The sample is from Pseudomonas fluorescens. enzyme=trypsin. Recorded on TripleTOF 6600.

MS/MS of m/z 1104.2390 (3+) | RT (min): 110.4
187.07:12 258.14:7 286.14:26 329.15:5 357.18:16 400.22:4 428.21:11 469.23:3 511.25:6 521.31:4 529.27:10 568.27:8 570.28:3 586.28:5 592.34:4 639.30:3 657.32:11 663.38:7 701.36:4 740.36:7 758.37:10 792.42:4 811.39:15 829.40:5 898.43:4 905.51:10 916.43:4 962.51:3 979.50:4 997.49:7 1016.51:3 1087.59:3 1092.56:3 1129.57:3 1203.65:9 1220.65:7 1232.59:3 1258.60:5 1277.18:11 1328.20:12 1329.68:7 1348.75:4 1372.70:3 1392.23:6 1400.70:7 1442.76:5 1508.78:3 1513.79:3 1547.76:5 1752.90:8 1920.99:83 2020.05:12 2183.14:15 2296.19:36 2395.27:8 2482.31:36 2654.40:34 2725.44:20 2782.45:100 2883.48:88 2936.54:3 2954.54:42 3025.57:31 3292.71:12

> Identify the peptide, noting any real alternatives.
DAVAATGATASVIYVPAPFC[Carbamidomethyl]KDSILEAAFGGIK (confidence 99%)

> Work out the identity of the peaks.
- 2782.45: y_27+
- 2883.48: y_28+
- 1920.99: y_18+
- 2954.54: y_29+
- 2482.31: y_23+
- 2296.19: y_21+
- 2654.40: y_25+
- 3025.57: y_30+
- 286.14: b_3+
- 2725.44: y_26+
- 357.18: b_4+
- 811.39: b_10-H2O+
- 2183.14: y_20+
- 2020.05: y_19+
- 187.07: b_2+
- 428.21: b_5+
- 657.32: b_8+
- 1277.18: y_24++
- 529.27: b_6+
- 758.37: b_9+
- 905.51: y_9+
- 568.27: b_7-H2O+
- 2395.27: y_22+
- 1752.90: y_16+
- 663.38: y_7+
- 258.14: a_3+
- 997.49: b_12-H2O+
- 1220.65: y_12+
- 740.36: b_9-H2O+
- 511.25: b_6-H2O+
- 586.28: b_7+
- 829.40: b_10+
- 792.42: y_8+
- 898.43: b_11-H2O+
- 521.31: y_5+
- 400.22: a_5+
- 1348.75: y_13+
- 916.43: b_11+
- 592.34: y_6+
- 2936.54: y_29-H2O+
- 1508.78: y_14+
- 1372.70: b_15-H2O+
- 639.30: b_8-H2O+